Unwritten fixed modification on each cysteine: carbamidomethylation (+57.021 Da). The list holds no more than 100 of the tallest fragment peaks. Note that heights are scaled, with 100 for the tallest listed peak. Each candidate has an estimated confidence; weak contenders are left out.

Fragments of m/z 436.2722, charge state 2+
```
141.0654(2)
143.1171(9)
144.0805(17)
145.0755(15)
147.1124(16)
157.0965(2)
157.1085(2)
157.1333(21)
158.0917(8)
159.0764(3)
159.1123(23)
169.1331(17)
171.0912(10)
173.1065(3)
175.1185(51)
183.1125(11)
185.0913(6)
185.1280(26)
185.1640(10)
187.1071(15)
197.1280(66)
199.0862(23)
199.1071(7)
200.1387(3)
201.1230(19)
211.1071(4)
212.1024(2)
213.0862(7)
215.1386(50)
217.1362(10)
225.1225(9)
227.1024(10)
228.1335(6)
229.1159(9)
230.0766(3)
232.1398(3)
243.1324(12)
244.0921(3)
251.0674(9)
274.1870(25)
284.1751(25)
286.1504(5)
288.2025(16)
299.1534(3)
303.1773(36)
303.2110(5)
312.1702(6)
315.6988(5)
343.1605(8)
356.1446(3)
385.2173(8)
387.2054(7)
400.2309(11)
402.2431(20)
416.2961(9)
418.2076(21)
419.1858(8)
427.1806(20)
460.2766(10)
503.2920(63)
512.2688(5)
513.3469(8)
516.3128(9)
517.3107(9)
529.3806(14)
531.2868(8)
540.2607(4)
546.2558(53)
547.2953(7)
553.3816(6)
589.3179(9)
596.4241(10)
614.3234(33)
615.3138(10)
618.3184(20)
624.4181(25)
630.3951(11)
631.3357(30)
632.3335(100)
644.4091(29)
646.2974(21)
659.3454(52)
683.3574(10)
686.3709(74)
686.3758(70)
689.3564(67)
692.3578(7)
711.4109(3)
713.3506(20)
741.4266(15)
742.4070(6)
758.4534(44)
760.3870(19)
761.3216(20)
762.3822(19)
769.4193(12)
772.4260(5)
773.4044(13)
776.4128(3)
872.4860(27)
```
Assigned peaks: y1 175.1185, y2 303.2110, y3 416.2961, y4 529.3806, y5 644.4091, y6 758.4534, b2 228.1335, b3 343.1605, y1-H2O 157.1085, y1-NH3 158.0917, y6-NH3 741.4266, b2-NH3 211.1071, a2 200.1387
Proposed peptide: LNDLIKR
Certainty: high
Competing matches: -
Modified residues: none | Molecular formula: C38H70N12O11 | Precursor mass error: +1.3 ppm | Precursor neutral mass: 870.530 Da | Order not fixed by the main ion series: none

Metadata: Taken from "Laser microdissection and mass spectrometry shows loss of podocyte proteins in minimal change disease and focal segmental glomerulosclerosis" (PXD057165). This one is from Homo sapiens. The proteins had been digested by trypsin. Acquired on Q Exactive.